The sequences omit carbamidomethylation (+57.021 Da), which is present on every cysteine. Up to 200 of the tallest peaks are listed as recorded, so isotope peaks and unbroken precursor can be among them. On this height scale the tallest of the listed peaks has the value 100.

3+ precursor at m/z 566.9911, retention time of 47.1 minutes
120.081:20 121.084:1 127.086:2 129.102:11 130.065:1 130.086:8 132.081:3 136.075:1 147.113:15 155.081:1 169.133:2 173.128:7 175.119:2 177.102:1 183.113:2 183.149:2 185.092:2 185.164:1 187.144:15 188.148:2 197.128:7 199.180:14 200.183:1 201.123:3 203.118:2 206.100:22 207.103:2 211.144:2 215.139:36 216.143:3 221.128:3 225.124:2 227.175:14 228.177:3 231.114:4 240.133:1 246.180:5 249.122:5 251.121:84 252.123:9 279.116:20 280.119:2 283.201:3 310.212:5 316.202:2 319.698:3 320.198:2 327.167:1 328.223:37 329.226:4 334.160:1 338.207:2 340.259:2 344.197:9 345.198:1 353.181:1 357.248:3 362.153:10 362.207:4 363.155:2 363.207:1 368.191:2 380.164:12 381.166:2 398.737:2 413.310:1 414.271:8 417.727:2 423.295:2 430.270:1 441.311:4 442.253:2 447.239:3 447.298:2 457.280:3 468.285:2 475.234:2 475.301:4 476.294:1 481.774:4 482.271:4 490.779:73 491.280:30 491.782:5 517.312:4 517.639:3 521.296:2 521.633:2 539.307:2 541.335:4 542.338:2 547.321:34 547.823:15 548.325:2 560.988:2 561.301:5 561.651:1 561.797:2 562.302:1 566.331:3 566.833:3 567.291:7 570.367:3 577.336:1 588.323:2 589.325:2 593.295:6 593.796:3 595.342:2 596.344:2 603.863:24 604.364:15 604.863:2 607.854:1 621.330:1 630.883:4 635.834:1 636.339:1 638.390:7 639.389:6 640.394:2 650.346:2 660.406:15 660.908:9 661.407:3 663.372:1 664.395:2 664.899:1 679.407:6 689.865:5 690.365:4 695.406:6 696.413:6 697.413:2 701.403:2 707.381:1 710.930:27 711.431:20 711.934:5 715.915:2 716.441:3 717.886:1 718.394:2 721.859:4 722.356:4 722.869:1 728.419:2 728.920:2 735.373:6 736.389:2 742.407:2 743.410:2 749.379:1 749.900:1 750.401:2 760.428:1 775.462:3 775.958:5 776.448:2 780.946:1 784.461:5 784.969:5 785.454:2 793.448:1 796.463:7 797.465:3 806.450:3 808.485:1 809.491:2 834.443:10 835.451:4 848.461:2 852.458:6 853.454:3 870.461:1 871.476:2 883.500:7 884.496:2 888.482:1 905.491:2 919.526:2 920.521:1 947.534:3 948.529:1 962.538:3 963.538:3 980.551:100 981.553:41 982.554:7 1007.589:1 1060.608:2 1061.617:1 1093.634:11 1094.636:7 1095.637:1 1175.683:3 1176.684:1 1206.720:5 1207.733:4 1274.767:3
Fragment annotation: y1 147.113, y2 246.180, y4 414.271, y7 796.463, y7++ 398.737, y8 883.500, y8++ 442.253, y9 980.551, y9++ 490.779, y10 1093.634, y10++ 547.321, y11 1206.720, y11++ 603.863, y12++ 660.406, y13++ 710.930, y14++ 784.461, b2 279.116, b3 380.164, y1-H2O 129.102, y1-NH3 130.086, y9-H2O 962.538, y9-H2O++ 481.774, y9-NH3++ 482.271, y14-H2O++ 775.462, b3-H2O 362.153, b4-H2O 475.234, b5-H2O 588.323, b6-H2O 701.403, b13-H2O++ 718.394, a2 251.121, p-H2O+++ 560.988, int LP-CO 183.149, int PS 185.092, int TL-CO 187.144, int TL-H2O 197.128, int LL-CO 199.180, int LP 211.144, int TL 215.139, int FT-CO 221.128, int LL 227.175, int FT-H2O 231.114, int FT 249.122, int TLL-H2O 310.212, int TLL 328.223, int LLL 340.259, int FTL-H2O 344.197, int FTL 362.207, int PSPRE 567.291, immonium F 120.081, immonium F iso1 121.084, int TL-CO iso1 188.148, int LL-CO iso1 200.183, int TL iso1 216.143, int LL iso1 228.177, a2 iso1 252.123, b2 iso1 280.119, int TLL iso1 329.226, int FTL-H2O iso1 345.198, b3-H2O iso1 363.155, int FTL iso1 363.207, b3 iso1 381.166, y9++ iso1 491.280, y9++ iso2 491.782, y10++ iso1 547.823, y10++ iso2 548.325, b5-H2O iso1 589.325, y11++ iso1 604.364, y11++ iso2 604.863, y12++ iso1 660.908, y12++ iso2 661.407, y13++ iso1 711.431, y13++ iso2 711.934, y14-H2O++ iso1 775.958, y14++ iso1 784.969, y7 iso1 797.465, y8 iso1 884.496, y9-H2O iso1 963.538, y9 iso1 981.553, y9 iso2 982.554, y10 iso1 1094.636, y10 iso2 1095.637, y11 iso1 1207.733
Leading candidate: MFTLLLPSPREPAVK (99%)
Modified residues: none; Formula: C79H131N19O20S; Mass error: -1.4 ppm; Bond coverage: 11 of 14; Precursor neutral mass: 1697.951 Da; Stretches of unproven order: P9-E11, P12-A13
Looks chimeric with: ELEKLFQLGPPSPLK [z=3] - y3 357.248, y5 541.335, y6 638.390, y7 695.406, b6 760.428, b7 888.482

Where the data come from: Recorded for this sample: run type: standard. Fragmentation type: HCD. Material: synthetic peptides.